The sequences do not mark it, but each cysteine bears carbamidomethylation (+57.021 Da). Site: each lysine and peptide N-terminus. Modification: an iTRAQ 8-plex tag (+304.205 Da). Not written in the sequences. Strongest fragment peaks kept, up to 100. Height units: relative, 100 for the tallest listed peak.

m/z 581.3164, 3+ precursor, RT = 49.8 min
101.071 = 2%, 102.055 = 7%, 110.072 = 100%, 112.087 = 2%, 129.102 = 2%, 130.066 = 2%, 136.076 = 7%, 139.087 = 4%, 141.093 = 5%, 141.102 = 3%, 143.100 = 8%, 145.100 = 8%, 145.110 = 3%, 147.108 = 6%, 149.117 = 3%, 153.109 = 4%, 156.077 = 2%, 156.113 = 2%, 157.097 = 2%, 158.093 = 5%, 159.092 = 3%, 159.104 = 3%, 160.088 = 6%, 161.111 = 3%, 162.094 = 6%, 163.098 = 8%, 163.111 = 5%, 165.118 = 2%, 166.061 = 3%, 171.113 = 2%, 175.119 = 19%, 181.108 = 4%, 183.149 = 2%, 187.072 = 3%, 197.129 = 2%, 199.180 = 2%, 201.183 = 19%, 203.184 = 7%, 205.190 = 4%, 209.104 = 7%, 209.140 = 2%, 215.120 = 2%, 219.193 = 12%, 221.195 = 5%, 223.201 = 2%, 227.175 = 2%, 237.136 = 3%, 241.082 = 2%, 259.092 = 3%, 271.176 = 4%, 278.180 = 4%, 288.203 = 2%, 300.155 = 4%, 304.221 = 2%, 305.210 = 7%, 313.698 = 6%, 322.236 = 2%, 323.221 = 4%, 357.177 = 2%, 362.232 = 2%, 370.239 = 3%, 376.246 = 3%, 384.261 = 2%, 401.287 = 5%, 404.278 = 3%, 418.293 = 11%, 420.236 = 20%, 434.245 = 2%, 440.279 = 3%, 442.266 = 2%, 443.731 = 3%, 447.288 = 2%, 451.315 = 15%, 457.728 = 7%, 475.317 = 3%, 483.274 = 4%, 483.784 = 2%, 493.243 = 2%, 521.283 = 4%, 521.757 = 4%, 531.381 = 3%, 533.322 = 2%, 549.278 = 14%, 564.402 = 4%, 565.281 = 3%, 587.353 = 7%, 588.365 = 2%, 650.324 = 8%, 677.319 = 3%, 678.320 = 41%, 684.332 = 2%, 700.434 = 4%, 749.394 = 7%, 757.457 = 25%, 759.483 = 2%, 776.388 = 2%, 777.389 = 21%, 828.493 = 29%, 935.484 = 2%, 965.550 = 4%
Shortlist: {"DEEVHAGLGELLR": "high"}
PTMs: only the fixed ones | Calculated monoisotopic mass: 1740.9313 Da | Precursor mass error: -2.3 ppm | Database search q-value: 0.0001 | From protein: Serpin H1 (SERPINH1, P50454) | Position in protein: 104-116 | Precursor neutral mass: 1740.927 Da
Fragment ions: immonium E (102.055); immonium H (110.072); immonium R-NH3 (112.087); y1-NH3 (158.093); int. GL (171.113); y1 (175.119); int. HA-CO (181.108); int. GE (187.072); int. LL-CO (199.180); int. HA (209.104); int. VH-CO (209.140); int. LL (227.175); int. VH (237.136); int. EE-H2O (241.082); int. EE (259.092); y2-NH3 (271.176); y2 (288.203); int. LGE (300.155); tag ion (305.210); int. GLGE (357.177); y3-NH3 (384.261); y3 (401.287); b1 (420.236); b5++ (457.728); y9++ (483.274); b6++ (493.243); a2 (521.283); b7++ (521.757); b2 (549.278); y5 (587.353); a3 (650.324); b3 (678.320); y6 (700.434); a4 (749.394); y7 (757.457); b4 (777.389); y8 (828.493); y9 (965.550)

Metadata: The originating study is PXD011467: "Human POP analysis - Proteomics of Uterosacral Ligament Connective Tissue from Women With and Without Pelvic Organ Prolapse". Derived from Homo sapiens. Experimental condition: material: uterosacral ligament connective tissue. The digesting enzyme was trypsin. The experiment used Q Exactive as its mass spectrometer.